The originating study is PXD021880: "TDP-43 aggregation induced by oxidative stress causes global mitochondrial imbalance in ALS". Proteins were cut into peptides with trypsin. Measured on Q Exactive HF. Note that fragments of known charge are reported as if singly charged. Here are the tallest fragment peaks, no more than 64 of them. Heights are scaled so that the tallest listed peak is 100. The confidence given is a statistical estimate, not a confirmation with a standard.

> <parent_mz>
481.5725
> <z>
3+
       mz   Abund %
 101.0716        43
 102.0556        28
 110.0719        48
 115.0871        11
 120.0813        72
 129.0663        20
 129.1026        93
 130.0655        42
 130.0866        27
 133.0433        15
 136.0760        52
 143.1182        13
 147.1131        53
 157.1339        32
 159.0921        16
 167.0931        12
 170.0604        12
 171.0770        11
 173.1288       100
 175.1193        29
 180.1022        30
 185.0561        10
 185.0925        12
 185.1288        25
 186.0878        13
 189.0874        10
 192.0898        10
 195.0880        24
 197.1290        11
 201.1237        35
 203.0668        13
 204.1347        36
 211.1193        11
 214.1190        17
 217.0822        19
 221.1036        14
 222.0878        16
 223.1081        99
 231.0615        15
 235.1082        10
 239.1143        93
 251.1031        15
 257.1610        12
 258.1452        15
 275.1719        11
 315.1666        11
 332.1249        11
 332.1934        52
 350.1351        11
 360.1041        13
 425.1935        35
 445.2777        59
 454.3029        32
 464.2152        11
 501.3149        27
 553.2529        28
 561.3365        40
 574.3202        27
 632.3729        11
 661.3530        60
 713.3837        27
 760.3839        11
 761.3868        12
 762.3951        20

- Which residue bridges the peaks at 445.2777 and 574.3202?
  The difference is 129.0425, which corresponds to glutamate (E), residue mass 129.0426.

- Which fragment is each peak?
  - y1 +K, 147.1131
- y2 +Q, 275.1719
- y3 +G, 332.1934
- y4 +L, 445.2777
- y5 +E, 574.3202
- y6 +S, 661.3530
- y7 +T, 762.3951
- b2 +TH, 239.1143
- b3 +W, 425.1935
- b4 +Q, 553.2529
- y1-H2O, 129.1026
- y1-NH3, 130.0866
- y2-H2O, 257.1610
- y2-NH3, 258.1452
- y3-NH3, 315.1666
- b2-H2O, 221.1036
- a2, 211.1193
- Imm-Q, 101.0716
- Imm-E, 102.0556
- Imm-H, 110.0719
- Imm-W, 159.0921

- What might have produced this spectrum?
  #1 THWQQTSELGQK | 99%

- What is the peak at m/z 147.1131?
  The signal at m/z 147.1131 is annotated y1: the last residue (K), charge 1+.

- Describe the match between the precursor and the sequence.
  Since the calculated m/z is 481.5723, the error works out to +0.5 ppm.